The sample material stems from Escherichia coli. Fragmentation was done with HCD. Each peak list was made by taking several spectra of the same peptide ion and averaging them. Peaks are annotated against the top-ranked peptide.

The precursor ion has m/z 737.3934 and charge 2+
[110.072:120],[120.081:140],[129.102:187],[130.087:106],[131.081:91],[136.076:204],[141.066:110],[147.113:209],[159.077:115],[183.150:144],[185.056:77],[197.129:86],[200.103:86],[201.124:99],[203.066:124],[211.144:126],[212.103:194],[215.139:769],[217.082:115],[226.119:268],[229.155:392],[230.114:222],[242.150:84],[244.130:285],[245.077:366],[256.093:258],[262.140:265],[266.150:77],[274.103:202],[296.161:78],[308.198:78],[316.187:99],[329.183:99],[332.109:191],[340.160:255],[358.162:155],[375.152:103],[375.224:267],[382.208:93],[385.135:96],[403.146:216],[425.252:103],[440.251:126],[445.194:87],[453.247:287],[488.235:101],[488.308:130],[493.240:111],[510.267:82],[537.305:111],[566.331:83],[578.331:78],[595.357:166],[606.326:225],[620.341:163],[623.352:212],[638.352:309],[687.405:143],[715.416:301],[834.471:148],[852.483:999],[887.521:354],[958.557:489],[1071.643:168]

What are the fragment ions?
147.11 [y1], 262.14 [y2], 375.22 [y3], 488.31 [y4], 687.41 [y6], 887.52 [y8], 958.56 [y9], 1071.64 [y10], 159.08 [b2], 274.10 [b3], 403.15 [b4], 129.10 [y1-H2O], 130.09 [y1-NH3], 244.13 [y2-H2O], 141.07 [b2-H2O], 256.09 [b3-H2O], 385.14 [b4-H2O], 131.08 [a2], 375.15 [a4], 329.18 [internal SIQ], 332.11 [internal SDE], 358.16 [internal DEL], 445.19 [internal SDEL]

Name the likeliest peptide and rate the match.
ASDELASIQAIIDK (99%)